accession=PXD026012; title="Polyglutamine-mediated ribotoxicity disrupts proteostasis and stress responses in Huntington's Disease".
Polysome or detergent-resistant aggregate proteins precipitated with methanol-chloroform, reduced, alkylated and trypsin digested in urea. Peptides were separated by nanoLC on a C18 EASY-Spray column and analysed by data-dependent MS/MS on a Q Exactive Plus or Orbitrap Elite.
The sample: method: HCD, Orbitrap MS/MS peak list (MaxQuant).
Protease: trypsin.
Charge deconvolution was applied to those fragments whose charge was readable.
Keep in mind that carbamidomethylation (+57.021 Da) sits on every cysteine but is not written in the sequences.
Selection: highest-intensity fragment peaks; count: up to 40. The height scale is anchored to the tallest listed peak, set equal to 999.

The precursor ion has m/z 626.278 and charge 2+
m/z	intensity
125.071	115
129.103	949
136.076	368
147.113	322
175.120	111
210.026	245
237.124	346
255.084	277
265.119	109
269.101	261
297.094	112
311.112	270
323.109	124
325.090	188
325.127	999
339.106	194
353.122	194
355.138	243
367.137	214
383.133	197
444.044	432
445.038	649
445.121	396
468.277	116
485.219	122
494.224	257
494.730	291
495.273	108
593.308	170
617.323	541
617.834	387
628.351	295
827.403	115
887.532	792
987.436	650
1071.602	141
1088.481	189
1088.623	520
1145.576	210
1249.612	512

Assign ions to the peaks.
129.103 y1-H2O; 136.076 immonium Y; 147.113 y1; 237.124 a2; 265.119 b2; 485.219 y8-H2O++; 494.224 y8++; 494.730 y8++ 13C; 593.308 y5; 827.403 y7; 987.436 y8; 1088.481 y9

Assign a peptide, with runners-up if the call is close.
YTCSFCGKTK
Conf.: confident

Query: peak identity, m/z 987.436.
You are looking at y8 at m/z 987.436, which corresponds to the last 8 residues (CSFCGKTK), charge 1+.

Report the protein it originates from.
Large ribosomal subunit protein eL43 (RPL37A, P61513, Homo sapiens), residues 37 to 46; number of other genes with the same peptide: 2.

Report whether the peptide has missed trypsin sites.
n = 1; after K8.